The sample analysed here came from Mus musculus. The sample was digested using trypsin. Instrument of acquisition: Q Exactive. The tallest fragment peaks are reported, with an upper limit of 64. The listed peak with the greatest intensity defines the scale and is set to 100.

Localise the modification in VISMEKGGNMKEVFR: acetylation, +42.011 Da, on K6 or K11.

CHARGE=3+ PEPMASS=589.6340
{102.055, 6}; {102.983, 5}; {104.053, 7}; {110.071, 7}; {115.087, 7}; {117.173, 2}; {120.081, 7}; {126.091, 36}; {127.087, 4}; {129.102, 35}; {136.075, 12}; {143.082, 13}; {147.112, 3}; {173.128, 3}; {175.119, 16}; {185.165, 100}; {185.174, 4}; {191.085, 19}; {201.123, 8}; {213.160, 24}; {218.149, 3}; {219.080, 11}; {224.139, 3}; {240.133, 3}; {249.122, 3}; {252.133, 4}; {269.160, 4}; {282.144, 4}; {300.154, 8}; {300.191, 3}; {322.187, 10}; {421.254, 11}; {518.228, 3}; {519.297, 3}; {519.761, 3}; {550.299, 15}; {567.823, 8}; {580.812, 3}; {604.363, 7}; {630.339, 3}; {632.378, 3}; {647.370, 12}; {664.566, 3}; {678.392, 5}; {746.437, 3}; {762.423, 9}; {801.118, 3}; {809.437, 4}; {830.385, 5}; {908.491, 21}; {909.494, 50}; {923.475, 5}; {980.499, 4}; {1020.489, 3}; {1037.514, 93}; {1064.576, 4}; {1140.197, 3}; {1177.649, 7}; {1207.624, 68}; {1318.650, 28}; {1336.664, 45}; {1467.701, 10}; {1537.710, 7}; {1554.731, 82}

The modification is located at K6, i.e. VISMEK[+42.0106]GGNMKEVFR. The fragment evidence, y5 at 678.392, y7 at 923.475 and y9 at 1037.514, agrees with K6 but not with K11.

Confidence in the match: 99%
Labelled peaks:
| m/z | ion |
|---|---|
| 175.12 | y1 |
| 322.19 | y2 |
| 421.25 | y3 |
| 550.30 | y4 |
| 678.39 | y5 |
| 809.44 | y6 |
| 923.48 | y7 |
| 980.50 | y8 |
| 1037.51 | y9 |
| 1207.62 | y10 |
| 1336.66 | y11 |
| 1467.70 | y12 |
| 1554.73 | y13 |
| 213.16 | b2 |
| 300.19 | b3 |
| 1020.49 | y9-NH3 |
| 1318.65 | y11-H2O |
| 1537.71 | y13-NH3 |
| 185.17 | a2 |
| 173.13 | int. IS-CO |
| 191.09 | int. SM-CO |
| 201.12 | int. IS |
| 219.08 | int. SM |
| 282.14 | int. EK[+42.0106]-H2O |
| 300.15 | int. EK[+42.0106] |
| 518.23 | int. SMEK[+42.0106] |
| 102.06 | immonium E |
| 104.05 | immonium M |
| 120.08 | immonium F |
| 126.09 | immonium K(ac)-NH3 |